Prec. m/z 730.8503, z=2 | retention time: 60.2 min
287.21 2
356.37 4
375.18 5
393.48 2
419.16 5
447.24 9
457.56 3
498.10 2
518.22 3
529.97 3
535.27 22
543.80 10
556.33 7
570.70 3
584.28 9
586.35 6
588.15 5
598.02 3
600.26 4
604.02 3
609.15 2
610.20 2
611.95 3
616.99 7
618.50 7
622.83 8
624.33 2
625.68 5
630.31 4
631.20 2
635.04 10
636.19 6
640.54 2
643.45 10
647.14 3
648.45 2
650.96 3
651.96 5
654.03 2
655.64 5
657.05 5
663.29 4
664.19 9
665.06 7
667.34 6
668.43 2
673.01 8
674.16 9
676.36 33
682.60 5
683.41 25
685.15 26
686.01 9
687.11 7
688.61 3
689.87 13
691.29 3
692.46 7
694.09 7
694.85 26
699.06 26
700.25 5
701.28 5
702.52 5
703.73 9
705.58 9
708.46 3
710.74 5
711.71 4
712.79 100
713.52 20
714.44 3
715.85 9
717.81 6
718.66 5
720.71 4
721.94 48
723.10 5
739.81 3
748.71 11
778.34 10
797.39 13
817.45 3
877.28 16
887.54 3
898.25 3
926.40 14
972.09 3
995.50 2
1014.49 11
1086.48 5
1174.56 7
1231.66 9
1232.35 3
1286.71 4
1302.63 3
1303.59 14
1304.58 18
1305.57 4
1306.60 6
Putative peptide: [+229.1629]-GC[+57.0215]HVNEC[+57.0215]LSR, secure, 99%
Mods: a TMT 6/10/11-plex tag on the N-terminus, carbamidomethylation on C2 and carbamidomethylation on C7 | Calculated mass: 1459.6863 Da | Precursor mass error: -0.2 ppm | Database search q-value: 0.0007 | Protein's organism: Rattus norvegicus | Order taken from the database: L8-S9
Assignments: 721.94: prec-H2O²⁺; 683.41: b4; 535.27: y4; 877.28: y7; 926.40: b6; 797.39: b5; 1014.49: y8; 778.34: y6; 543.80: b7²⁺; 664.19: y5; 584.28: b3; 447.24: b2; 1174.56: y9; 556.33: a3; 419.16: a2; 1086.48: b7; 375.18: y3; 1286.71: b9; 518.22: y4-NH3; 287.21: b1

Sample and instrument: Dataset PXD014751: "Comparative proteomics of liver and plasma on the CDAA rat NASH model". This sample is of Rattus norvegicus origin. Sample details: strain: Han Wistar (RjHan:WI); time: 12 weeks on diet; diet: CDAA and CSAA animals mixed in one TMT plex. Protease: trypsin. Mass spectrometer Orbitrap Fusion Lumos, fragmentation CID. Fragments were measured at unit resolution, so match them within 0.5 m/z.